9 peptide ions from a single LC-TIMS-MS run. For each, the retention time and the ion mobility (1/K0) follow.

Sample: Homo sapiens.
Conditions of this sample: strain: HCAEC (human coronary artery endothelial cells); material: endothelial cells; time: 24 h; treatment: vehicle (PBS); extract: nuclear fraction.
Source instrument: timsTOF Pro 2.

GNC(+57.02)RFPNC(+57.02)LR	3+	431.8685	12.5	0.738
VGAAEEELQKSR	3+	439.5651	9.4	0.770
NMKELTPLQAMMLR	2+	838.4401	39.2	1.091
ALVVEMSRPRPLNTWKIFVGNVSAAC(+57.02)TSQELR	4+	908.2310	42.9	1.097
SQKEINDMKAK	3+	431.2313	7.2	0.756
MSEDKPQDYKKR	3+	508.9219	7.2	0.810
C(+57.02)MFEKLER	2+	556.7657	15.8	0.912
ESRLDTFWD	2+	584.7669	33.2	0.867
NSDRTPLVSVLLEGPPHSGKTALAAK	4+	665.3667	33.4	0.975